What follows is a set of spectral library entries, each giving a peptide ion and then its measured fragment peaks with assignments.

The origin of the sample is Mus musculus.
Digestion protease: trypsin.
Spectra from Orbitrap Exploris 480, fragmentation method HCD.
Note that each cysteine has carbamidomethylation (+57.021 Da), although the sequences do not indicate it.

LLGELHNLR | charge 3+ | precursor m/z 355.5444
110.071 73 H immonium
120.081 14
129.102 13
130.086 6
136.076 8
141.066 13
141.102 5
143.118 5 int(LG-CO)
147.113 9
156.077 8
158.093 5 y1-NH3+
159.076 22 int(GE-CO)
166.061 5
171.112 16 int(LG)
175.119 35 y1+
187.071 24 int(GE)
197.128 6
199.180 41 a2+
207.113 5
215.139 8
223.155 6 int(LH-CO)
227.176 6 b2+
227.790 5
228.134 4 int(NL)
239.114 4
244.165 15
251.150 11 int(LH)
252.108 11 int(HN)
270.155 76 y4++
275.206 3
288.202 20 y2+
300.154 15 int(LGE)
310.176 4
321.131 5
326.698 32 y5++
337.221 3
347.236 5
365.194 6 int(LHN)
380.211 5 b7-H2O++
382.215 17 y6-H2O++
385.217 8 y3-NH3+
391.221 8 y6++
401.288 6
402.246 63 y3+
409.219 6
410.724 4 y7-H2O++
419.729 47 y7++
437.213 5 int(GELH)
476.278 8
476.771 5
519.286 4
522.276 10 y4-NH3+
538.343 8
539.198 4
539.303 100 y4+
550.286 4
551.257 4
635.371 4
652.388 48 y5+
664.343 3
781.429 11 y6+
813.476 3
838.452 31 y7+
900.508 11
Est. probability: 0.99

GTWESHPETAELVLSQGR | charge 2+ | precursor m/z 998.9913
110.071 13 H immonium
129.102 7
131.118 3
144.415 4
147.113 3
159.092 11 W immonium
175.119 4 y1+
197.104 3 int(SH-CO)
203.121 4
225.098 6 int(SH)
231.116 4
235.118 3 int(HP)
242.149 5
313.187 4
316.126 4
327.145 5 b3-H2O+
331.197 9
374.215 4
433.175 4
443.214 7
444.281 3
447.235 6 y4+
543.212 3 b5-H2O+
556.299 8
560.315 7 y5+
566.236 3
635.257 3
641.312 3 int(PETAEL)
650.355 3 y12++
652.282 11
653.276 5
659.387 3 y6+
670.294 23 a6+
680.277 15 b6-H2O+
681.271 4
698.289 20 b6+
709.871 7 y13-H2O++
716.367 5
718.877 6 y13++
762.393 4 y14++
772.468 6 y7+
854.441 3
901.516 5 y8+
919.959 3 y16++
920.459 4 y16++ M+1
972.551 5 y9+
981.451 7
989.982 7 p-H2O++
990.484 11 p-NH3++
1073.598 8 y10+
1088.530 4
1161.546 3
1169.547 3
1202.643 7 y11+
1225.572 4
1281.679 3 y12-H2O+
1282.652 4 y12-NH3+
1299.690 100 y12+
1340.609 4
1346.641 3
1436.751 6 y13+
1437.728 6
1454.670 3
1523.768 7 y14+
Est. probability: 0.99

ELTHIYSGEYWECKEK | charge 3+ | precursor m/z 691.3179
110.071 43 H immonium
129.102 67 y1-H2O+
130.086 23 y1-NH3+
136.075 100 Y immonium
147.113 33 y1+
159.091 60 W immonium
187.144 16
199.180 13
201.123 10
215.139 62 a2+
223.155 9 int(HI-CO)
228.134 27
234.145 15
239.114 14 int(TH)
243.134 41 b2+
251.150 9 int(HI)
258.144 10 y2-H2O+
289.132 11 int(CK)
326.171 15 b3-H2O+
335.174 18
344.186 18
352.198 9 int(LTH)
380.193 24
436.201 12
450.202 11
463.232 19 b4-H2O+
479.263 23
481.241 21 b4+
564.281 31 y4+
576.315 16 b5-H2O+
578.331 24
579.231 8
583.271 17
594.325 23 b5+
666.275 36
674.314 10
675.313 13 y5-H2O+
693.323 43 y5+
706.394 13
711.335 10
757.386 9 b6+
779.356 22
797.401 10
806.881 11
807.399 37
825.372 22
826.396 9
835.433 13
865.406 9
879.402 38 y6+
883.427 9 b8-H2O+
894.387 43
912.429 20
926.421 49
950.463 13
964.471 14
1012.472 14 b9-H2O+
1030.483 21 b9+
1039.505 16
1041.511 13
1042.476 18 y7+
1064.496 9
1140.553 35
1193.550 9 b10+
Est. probability: 0.99

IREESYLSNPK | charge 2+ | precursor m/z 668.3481
110.071 39
129.102 100 y1-H2O+
130.086 20 y1-NH3+
133.043 42
136.075 23 Y immonium
145.097 13
147.112 38 y1+
155.081 13
157.061 18
173.092 11
174.087 34
175.119 21
202.082 26
204.080 11
204.134 29
215.139 15
226.154 33 y2-H2O+
227.806 11
235.117 12
243.133 17
244.165 67 y2+
262.118 12
273.135 16
301.128 15
354.177 13
362.111 20
367.196 11
393.223 11
394.226 17
395.230 21
409.152 12
424.219 27
484.239 14
494.310 20
522.235 11
538.263 25
597.318 11
604.345 63
624.301 15
640.346 14
650.309 12
651.313 22
701.323 42
702.327 49
703.341 15
760.395 30
778.372 17 b6+
800.390 15
801.397 24
823.894 13
891.455 20 b7+
901.433 20
902.443 40
923.472 24
960.471 12 b8-H2O+
972.467 14
973.477 34
978.490 19 b8+
1037.503 16
1064.539 16 a9+
1092.526 60 b9+
1094.509 16
1133.509 13
1294.631 14
Est. probability: 0.98

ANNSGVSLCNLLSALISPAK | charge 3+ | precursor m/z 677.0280
110.071 31
120.081 100
129.066 11
129.102 55 y1-H2O+
130.087 21 y1-NH3+
133.043 16 C(cam) immonium
136.076 84
143.118 13
147.113 33 y1+
157.098 17
157.134 16
159.092 46
173.129 23
175.119 28
183.150 17
185.128 13
185.165 19
186.087 14 b2+
187.144 21
199.180 37
200.140 14 y2-H2O+
201.123 34 y2-NH3+
205.097 26
213.159 16
215.139 16
217.135 10
227.176 19
227.804 34
229.118 15
235.109 12
240.099 24
242.151 15
244.093 16
258.109 11
261.159 12
304.165 14
305.169 14
315.203 30 y3+
348.119 21
355.125 24
373.136 11
374.139 13
402.235 25 y4+
434.217 14
515.320 14 y5+
530.237 11
531.223 10
543.250 12 b6+
546.276 12
628.401 12 y6+
659.300 20
699.454 12 y7+
718.388 21
749.400 11
785.444 17
786.469 52 y8+
800.419 16
889.464 23
890.434 72
899.559 12 y9+
957.505 10
958.489 14
960.501 26
989.508 22
Est. probability: 0.99

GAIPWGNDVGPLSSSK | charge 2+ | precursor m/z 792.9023
110.071 15
120.081 22
125.071 26
129.102 60 y1-H2O+
130.086 8 y1-NH3+
133.042 8
136.076 32
141.102 7
147.112 21 y1+
159.091 19 W immonium
169.097 8
175.119 25
183.148 9 int(IP-CO)
185.165 8
187.144 13
201.123 14 int(LS)
211.144 7 int(IP)
213.086 11
215.139 17
216.135 7 y2-H2O+
228.134 8
234.145 11 y2+
242.150 10 b3+
244.164 8
256.144 47 int(PW-CO)
266.151 7
283.176 8
284.139 44 int(PW)
321.176 14 y3+
333.177 7
341.159 11 int(PWG)
342.128 15
408.208 24 y4+
434.230 27
455.204 9 int(PWGN)
505.188 8
570.229 19 int(PWGND)
618.352 28
623.804 7 y12++
644.363 32
646.322 8
663.333 8 y13-H2O++
669.302 7 int(PWGNDV)
672.332 80 y13++
675.367 80 y7+
731.392 38
749.389 8
762.452 16
763.485 22
774.435 41 y8+
775.394 21
776.376 14
827.487 18
830.462 32
889.461 15 y9+
919.437 19
930.542 11
940.981 7
943.545 16
1003.504 18 y10+
1060.526 100 y11+
1106.605 9
1246.608 38 y12+
1343.661 42 y13+
Est. probability: 0.99